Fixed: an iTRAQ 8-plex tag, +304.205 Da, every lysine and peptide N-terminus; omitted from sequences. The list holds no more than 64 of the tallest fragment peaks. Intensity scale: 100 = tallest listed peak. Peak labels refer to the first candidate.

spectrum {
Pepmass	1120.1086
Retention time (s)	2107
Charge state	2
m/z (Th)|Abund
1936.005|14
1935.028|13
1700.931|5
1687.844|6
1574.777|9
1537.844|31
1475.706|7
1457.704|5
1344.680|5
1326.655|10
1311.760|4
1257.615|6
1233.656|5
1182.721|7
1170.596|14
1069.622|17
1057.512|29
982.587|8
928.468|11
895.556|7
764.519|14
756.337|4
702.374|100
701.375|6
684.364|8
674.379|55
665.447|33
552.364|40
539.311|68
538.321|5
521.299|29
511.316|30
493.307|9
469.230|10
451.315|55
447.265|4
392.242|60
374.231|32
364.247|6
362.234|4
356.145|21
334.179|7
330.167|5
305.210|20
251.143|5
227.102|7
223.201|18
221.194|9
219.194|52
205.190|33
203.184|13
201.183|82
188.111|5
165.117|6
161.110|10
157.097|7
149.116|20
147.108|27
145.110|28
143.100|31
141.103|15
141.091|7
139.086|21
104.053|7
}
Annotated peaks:
| m/z | ion |
|---|---|
| 451.315 | y1 |
| 552.364 | y2 |
| 665.447 | y3 |
| 764.519 | y4 |
| 895.556 | y5 |
| 982.587 | y6 |
| 1069.622 | y7 |
| 1182.721 | y8 |
| 1311.760 | y9 |
| 1537.844 | y11 |
| 1700.931 | y12 |
| 392.242 | b1 |
| 539.311 | b2 |
| 702.374 | b3 |
| 928.468 | b5 |
| 1057.512 | b6 |
| 1170.596 | b7 |
| 1257.615 | b8 |
| 1344.680 | b9 |
| 1475.706 | b10 |
| 1574.777 | b11 |
| 1687.844 | b12 |
| 521.299 | b2-H2O |
| 684.364 | b3-H2O |
| 1326.655 | b9-H2O |
| 1457.704 | b10-H2O |
| 364.247 | a1 |
| 511.316 | a2 |
| 674.379 | a3 |
| 227.102 | int. PE |
| 330.167 | int. EIS |
| 356.145 | int. PEE |
| 469.230 | int. PEEI |
| 104.053 | imm(M) |
| 305.210 | tag ion |
Assignment: SFYPEEISSMVLTK
Confidence: 99%
Modified residues: only the fixed ones
Chemical formula: C88[13C]14H163N21[15N]2O30S
Bonds covered: 12 of 13
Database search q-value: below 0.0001
Source protein: Heat shock protein 8 (A0A3Q1G0U8)
Stretches of unproven order: P4-E5

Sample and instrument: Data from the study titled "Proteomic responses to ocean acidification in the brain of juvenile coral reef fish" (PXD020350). The biological source of the sample is Acanthochromis polyacanthus. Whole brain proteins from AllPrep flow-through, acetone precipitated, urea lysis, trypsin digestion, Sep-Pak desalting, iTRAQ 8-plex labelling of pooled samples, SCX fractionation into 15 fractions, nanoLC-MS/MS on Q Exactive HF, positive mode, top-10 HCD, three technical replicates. Sample details: material: whole brain; time: juvenile, 5 weeks old; extract: protein, tryptic peptides, SCX fractionated; mixed channels: control and elevated CO2 (short-term, long-term, inter-generational) for sensitive and tolerant parental phenotypes. Enzyme: trypsin. MS instrument: Q Exactive HF.